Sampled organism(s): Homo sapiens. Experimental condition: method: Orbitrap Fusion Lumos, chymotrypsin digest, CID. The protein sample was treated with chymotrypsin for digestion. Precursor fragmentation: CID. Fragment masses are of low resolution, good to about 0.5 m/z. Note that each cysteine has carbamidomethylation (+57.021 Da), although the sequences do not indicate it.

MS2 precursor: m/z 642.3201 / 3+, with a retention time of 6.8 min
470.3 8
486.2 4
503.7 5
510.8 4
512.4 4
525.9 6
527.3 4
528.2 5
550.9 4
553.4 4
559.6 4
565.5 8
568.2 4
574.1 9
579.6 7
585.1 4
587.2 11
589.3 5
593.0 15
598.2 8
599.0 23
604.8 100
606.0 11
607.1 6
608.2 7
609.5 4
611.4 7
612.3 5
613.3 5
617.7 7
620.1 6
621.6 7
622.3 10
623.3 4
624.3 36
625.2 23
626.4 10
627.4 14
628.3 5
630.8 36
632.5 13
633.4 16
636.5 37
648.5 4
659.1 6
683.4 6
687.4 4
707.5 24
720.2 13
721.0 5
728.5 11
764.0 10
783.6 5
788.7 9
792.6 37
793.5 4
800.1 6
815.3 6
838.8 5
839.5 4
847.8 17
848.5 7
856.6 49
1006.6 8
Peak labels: 470.3 y5; 683.4 y7 +GR; 839.5 y8 +R; 764.0 y16++; 792.6 y17++ +G; 856.6 y18++ +Q; 486.2 b5; 687.4 b8 +GSG; 815.3 b9 +Q; 728.5 b15++; 599.0 b19+++; 1006.6 y10-NH3; 720.2 y15++ or b15-NH3++; 636.5 prec-H2O+++
Likeliest peptide: GRQGSGSGQSPSRGRHGSGL
P(correct): 99%
Competing matches: none found
Mods: none
Calculated monoisotopic mass: 1923.9372 Da
Cleavages seen: 10 of 19
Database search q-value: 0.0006
Organism: Homo sapiens
Precursor neutral mass: 1923.938 Da
Termini: one end was not made by the enzyme
Stretches of unproven order: G1-R2, G6-G8, S10-S12, G14-R15, H16-G19